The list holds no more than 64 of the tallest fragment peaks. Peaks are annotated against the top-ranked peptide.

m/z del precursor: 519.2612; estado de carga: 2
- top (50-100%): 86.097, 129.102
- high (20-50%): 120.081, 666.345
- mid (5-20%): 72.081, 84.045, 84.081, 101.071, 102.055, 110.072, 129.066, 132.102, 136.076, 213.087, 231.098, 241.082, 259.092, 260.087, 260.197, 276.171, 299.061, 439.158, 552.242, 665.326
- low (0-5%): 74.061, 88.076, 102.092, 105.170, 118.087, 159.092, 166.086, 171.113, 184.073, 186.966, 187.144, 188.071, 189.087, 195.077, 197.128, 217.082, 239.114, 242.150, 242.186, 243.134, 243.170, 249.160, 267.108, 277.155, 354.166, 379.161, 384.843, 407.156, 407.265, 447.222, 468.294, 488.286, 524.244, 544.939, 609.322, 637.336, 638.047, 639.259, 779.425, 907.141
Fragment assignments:
- 84.045: imm E-H2O
- 84.081: imm K-NH3
- 86.097: imm L/I
- 102.055: a1
- 120.081: imm F
- 132.102: y1
- 171.113: internal-IG
- 231.098: a2
- 241.082: b2-H2O
- 242.186: y2-H2O
- 243.134: internal-EI
- 243.170: y2-NH3
- 259.092: b2
- 260.087: internal-GSD
- 260.197: y2
- 276.171: internal-FK
- 354.166: b3-H2O
- 407.156: internal-GSDF
- 407.265: y3
- 609.322: y5
- 666.345: y6
- 779.425: y7
Best candidate: EEIGSDFKI (very strong, 99%)
Calculated mass: 1036.5077 Da
Mass error: +0.2 ppm
Matched intensity: 55%
Protein: Coxsackievirus and adenovirus receptor (CXADR, P78310)
Position in protein: 152-160
Species: Homo sapiens
Measured neutral mass: 1036.508 Da
Residues whose order the peaks leave open: S5-D6

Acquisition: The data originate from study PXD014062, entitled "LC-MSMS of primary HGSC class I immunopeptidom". The sample was obtained from Homo sapiens. Sample details: material: ovarian tumor tissue; clinical group: high-grade serous ovarian carcinoma; extract: MHC class I immunoprecipitated peptides (W6/32). Enzyme: none (no digestion step). Tandem mass spectra were obtained on Q Exactive HF.